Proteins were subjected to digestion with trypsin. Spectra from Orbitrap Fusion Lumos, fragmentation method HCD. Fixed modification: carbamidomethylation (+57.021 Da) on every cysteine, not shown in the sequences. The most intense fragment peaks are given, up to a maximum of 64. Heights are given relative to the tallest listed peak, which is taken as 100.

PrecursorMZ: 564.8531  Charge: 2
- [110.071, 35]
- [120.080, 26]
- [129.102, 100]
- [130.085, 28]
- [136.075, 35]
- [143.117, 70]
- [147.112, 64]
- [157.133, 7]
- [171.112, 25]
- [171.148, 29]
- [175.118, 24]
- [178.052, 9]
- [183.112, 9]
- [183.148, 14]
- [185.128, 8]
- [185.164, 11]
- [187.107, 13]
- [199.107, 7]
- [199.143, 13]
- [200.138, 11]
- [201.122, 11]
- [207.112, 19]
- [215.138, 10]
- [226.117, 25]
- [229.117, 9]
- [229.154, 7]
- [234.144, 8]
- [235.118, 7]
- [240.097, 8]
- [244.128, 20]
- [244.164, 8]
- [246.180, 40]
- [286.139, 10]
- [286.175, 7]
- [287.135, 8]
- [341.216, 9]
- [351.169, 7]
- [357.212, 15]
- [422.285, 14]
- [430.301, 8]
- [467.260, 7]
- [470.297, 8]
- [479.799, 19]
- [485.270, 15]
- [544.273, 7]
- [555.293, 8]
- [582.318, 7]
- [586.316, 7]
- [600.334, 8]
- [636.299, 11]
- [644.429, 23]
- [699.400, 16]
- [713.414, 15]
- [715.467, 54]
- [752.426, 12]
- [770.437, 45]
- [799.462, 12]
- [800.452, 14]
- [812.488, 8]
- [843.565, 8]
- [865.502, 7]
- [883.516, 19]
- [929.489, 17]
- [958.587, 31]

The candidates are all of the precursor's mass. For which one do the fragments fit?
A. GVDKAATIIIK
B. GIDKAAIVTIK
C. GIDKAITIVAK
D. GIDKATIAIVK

Chosen: D (GIDKATIAIVK). Matched fragment ions of the b and y series: 1 for A, 10 for B, 13 for C and 16 for D.

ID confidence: 99%
What each peak is:
147.112: y1
246.180: y2
430.301: y4
644.429: y6
715.467: y7
843.565: y8
422.285: y8²⁺
958.587: y9
479.799: y9²⁺
171.112: b2
286.139: b3
485.270: b5
586.316: b6
699.400: b7
770.437: b8
883.516: b9
129.102: y1-H2O
130.085: y1-NH3
229.154: y2-NH3
467.260: b5-H2O
752.426: b8-H2O
865.502: b9-H2O
143.117: a2
157.133: int(IA-CO)
185.128: int(IA)
200.138: int(KA)
201.122: int(ID-CO)
215.138: int(TI)
229.117: int(ID)
244.128: int(DK)
286.175: int(ATI)
357.212: int(IDK)